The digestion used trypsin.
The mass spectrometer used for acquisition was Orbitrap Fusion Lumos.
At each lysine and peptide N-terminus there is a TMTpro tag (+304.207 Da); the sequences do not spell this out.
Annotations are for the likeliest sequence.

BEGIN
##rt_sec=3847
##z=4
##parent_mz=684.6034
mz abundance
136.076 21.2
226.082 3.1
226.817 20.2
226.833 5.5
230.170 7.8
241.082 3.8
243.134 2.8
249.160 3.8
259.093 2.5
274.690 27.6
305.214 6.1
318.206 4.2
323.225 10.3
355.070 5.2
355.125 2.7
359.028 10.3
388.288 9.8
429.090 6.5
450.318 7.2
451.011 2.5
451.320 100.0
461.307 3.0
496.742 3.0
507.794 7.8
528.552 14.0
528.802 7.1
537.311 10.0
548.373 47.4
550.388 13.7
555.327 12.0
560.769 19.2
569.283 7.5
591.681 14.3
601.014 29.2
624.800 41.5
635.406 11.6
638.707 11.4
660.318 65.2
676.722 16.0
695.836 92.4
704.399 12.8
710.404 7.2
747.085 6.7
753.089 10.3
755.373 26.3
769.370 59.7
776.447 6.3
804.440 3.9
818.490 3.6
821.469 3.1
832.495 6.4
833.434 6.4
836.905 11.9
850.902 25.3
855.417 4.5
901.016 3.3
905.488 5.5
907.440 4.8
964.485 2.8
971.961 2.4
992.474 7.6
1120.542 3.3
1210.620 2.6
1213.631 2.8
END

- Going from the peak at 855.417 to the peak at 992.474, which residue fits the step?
  The separation is 137.057, consistent with histidine (H) at residue mass 137.059.

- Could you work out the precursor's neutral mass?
  The value is 2734.384 Da, the product of (m/z − 1.00728) and 4.

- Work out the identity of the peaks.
  451.320 -> y1, 550.388 -> y2, 855.417 -> b5, 992.474 -> b6, 496.742 -> b6²⁺, 1120.542 -> b7, 560.769 -> b7²⁺, 624.800 -> b8²⁺, 660.318 -> b9²⁺, 695.836 -> b10²⁺, 769.370 -> b11²⁺, 850.902 -> b12²⁺, 907.440 -> b13²⁺, 971.961 -> b14²⁺, 776.447 -> y4-NH3, 905.488 -> y5-NH3, 964.485 -> a6, 241.082 -> internal EE-H2O, 243.134 -> internal IE, 259.093 -> internal EE, 136.076 -> imm. Y, 305.214 -> tag ion

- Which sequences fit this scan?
  YGENSHQQAAFYIEENVK, 99%

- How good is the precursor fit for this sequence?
  Referenced to the computed m/z of 684.6035, the error is -0.1 ppm.

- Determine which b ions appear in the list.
  b5, b6, b7, b8, b9, b10, b11, b12, b13 and b14.

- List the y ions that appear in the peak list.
  y1 and y2.